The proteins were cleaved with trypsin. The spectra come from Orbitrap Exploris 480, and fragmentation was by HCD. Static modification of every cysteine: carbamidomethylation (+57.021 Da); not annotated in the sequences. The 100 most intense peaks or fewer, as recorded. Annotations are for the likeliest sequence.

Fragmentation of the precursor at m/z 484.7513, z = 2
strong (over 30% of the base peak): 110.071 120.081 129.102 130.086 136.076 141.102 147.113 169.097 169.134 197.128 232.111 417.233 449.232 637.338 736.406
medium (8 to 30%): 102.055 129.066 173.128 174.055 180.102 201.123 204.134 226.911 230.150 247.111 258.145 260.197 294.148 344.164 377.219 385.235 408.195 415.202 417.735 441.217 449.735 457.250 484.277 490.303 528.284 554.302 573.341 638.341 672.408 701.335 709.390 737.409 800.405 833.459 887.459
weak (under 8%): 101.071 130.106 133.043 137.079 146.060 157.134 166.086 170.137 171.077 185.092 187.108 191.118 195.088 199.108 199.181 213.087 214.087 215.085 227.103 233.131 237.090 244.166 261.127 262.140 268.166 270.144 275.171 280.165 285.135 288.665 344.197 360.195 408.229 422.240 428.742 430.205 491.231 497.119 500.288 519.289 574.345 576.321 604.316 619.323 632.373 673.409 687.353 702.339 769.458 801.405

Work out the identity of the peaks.
147.11 y(1); 294.15 y(2); 441.22 y(3); 554.30 y(4); 701.34 y(5); 800.41 y(6); 449.23 y(7)(2+); 169.10 b(2); 268.17 b(3); 415.20 b(4); 528.28 b(5); 129.10 y(1)-18; 130.09 y(1)-17; 230.15 y(2)-64; 377.22 y(3)-64; 490.30 y(4)-64; 637.34 y(5)-64; 736.41 y(6)-64; 833.46 y(7)-64; 417.23 y(7)-64(2+); 141.10 a(2); 500.29 a(5); 344.16 int(PVM(ox)); 360.20 int(VM(ox)L); 408.20 int(M(ox)LF); 457.25 int(PVM(ox)L); 604.32 int(PVM(ox)LF); 120.08 immonium F; 130.11 y(1)-18 iso1; 417.74 y(7)-64(2+) iso1; 449.74 y(7)(2+) iso1; 638.34 y(5)-64 iso1; 702.34 y(5) iso1; 737.41 y(6)-64 iso1; 801.41 y(6) iso1

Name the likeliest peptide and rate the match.
APVM(ox)LFM(ox)K (0.99)

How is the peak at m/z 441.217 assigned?
That's y(3) at m/z 441.217, in other words the last 3 residues (FMK), charge 1+.

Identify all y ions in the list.
y1, y2, y3, y4, y5, y6 and y7.